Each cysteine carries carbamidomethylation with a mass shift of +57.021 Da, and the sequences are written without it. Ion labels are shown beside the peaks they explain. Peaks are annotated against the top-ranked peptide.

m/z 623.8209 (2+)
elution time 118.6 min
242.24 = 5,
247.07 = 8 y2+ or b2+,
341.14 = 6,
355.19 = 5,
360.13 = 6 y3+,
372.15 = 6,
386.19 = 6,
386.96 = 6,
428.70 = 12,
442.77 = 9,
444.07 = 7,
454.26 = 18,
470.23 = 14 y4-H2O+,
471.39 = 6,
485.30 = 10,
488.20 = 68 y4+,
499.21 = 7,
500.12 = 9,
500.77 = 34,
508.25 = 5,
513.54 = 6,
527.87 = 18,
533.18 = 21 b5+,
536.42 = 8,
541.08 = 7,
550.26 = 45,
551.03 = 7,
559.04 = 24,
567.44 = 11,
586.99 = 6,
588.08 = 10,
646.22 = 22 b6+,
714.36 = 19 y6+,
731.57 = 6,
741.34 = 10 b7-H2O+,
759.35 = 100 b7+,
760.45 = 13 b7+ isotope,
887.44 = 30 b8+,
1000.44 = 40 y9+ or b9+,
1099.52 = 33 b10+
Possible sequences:
* MDSAQLIQLVE (almost certain)
Elemental formula: C53H91N13O19S
Monoisotopic mass: 1245.6275 Da
Species: Schizosaccharomyces pombe
Neutral mass: 1245.627 Da

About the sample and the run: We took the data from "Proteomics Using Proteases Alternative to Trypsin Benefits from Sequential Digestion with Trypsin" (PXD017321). Source species: Schizosaccharomyces pombe OY26. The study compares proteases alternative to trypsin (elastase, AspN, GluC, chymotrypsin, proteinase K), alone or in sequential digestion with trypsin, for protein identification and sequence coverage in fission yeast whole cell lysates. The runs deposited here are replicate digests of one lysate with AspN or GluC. Cells lysed in RIPA with protease inhibitors, short in-gel run on 4-12% Bis-Tris gel, reduction/alkylation, in-gel digestion (AspN or GluC, 16 h), C18 StageTip desalting; nanoLC C18 110 min gradient, Orbitrap Elite, top-20 CID in ion trap. The proteins had been digested by Glu-C. MS2 spectra: CID, acquired on LTQ Orbitrap Elite. The fragment scans are low resolution (about ±0.5 m/z).